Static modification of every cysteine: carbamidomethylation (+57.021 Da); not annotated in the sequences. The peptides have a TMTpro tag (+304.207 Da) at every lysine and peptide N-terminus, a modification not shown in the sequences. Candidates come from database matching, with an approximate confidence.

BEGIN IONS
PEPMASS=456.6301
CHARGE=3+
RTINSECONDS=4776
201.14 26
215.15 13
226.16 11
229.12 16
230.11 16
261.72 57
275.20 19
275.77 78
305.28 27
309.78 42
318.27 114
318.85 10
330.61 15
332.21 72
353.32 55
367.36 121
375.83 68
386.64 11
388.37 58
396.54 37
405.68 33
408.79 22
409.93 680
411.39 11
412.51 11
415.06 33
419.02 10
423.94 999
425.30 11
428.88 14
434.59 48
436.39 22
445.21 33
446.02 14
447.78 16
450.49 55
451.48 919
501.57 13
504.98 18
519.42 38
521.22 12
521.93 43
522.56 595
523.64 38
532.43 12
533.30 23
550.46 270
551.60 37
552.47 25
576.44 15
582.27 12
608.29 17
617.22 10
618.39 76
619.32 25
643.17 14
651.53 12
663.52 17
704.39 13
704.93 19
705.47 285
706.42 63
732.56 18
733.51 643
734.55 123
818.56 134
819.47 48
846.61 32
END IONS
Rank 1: TIEGLVK
Chance of being right: 35%
Runners-up: SLAEIVK (prob. 15%); something unlisted (prob. 50%)
Assigned peaks under the best match: 275.77 -> y2^2+, 353.32 -> b4^2+, 409.93 -> b5^2+, 451.48 -> y1, 519.42 -> b2, 550.46 -> y2, 551.60 -> y2 M+1, 705.47 -> b4, 706.42 -> b4 M+1, 818.56 -> b5, 819.47 -> b5 M+1

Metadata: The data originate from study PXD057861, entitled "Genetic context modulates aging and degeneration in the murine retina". This one is from Mus musculus. Half retinas extracted in methanol:acetonitrile:water, protein pellets resolubilized, reduced, alkylated, trypsin digested, C18 cleaned, TMTpro 16-plex labelled with pooled carrier; nanoLC 180 min on Orbitrap Eclipse with FAIMS, SPS MS3 real-time search, positive mode. Sample details: material: retina; mixed conditions: nine mouse strains at 4, 12 and 18 months, both sexes, plus pooled carrier channel. Protease: trypsin. Spectra were recorded on Orbitrap Eclipse using CID fragmentation. MS2 resolution: low (0.5 m/z tolerance).